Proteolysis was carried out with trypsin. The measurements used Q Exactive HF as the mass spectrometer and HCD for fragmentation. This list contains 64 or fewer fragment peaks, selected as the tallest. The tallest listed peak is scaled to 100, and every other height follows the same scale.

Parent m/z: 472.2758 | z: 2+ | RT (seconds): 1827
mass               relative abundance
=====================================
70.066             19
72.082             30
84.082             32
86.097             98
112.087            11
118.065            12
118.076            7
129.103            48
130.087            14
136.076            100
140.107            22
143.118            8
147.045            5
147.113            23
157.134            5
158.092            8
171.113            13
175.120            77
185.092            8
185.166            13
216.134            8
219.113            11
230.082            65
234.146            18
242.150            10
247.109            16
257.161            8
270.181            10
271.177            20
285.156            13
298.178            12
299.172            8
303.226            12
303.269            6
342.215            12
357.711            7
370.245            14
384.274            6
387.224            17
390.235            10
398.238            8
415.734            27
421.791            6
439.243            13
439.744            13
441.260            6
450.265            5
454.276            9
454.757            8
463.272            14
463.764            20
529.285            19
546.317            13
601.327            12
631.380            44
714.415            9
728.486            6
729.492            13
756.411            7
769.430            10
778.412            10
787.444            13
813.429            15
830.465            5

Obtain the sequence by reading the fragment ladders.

Converting the precursor at m/z 472.2758 (2+) to neutral mass gives 942.537 Da.

y ladder (C-terminus first), start = water + proton (19.018):
y1 175.120: +156.102 = R
y? 546.317: +371.197 = an open gap
y? 830.465: +284.148 = possibly Q + R
The last y ion falls 113.08 short of MH+, which corresponds to L/I

b ions: N-terminus first, starting mass one proton (1.007):
b2 171.113: +170.106 = possibly A + V, or G + L/I
b? 285.156: +114.043 = maybe N, or G + G
b? 398.238: +113.082 = L/I
b? 769.430: +371.192 = an open gap
End of the b ladder to MH+ - H2O: 156.10 = R

b 171.113 plus y 830.465 differs from the neutral mass plus two protons by 57.03 = G

What the steps support is LG{114.043}L{371.192}R; they leave the rest open. L stands for leucine or isoleucine, which have the same mass.

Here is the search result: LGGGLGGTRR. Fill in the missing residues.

114.043: GG, 114.043 by calculation
371.192: GGTR, 371.192 by calculation
Peptide mass: 942.536 Da (calculated).

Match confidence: 99%
Labelled peaks:
mz,ion
175.120,y(1)
546.317,y(5)
387.224,y(8)++
830.465,y(9)
415.734,y(9)++
171.113,b(2)
285.156,b(4)
398.238,b(5)
769.430,b(9)
158.092,y(1)-NH3
529.285,y(5)-NH3
756.411,y(8)-NH3
813.429,y(9)-NH3
143.118,a(2)
257.161,a(4)
370.245,a(5)
463.272,parent-H2O++
463.764,parent-NH3++
86.097,immonium L/I
112.087,immonium R-NH3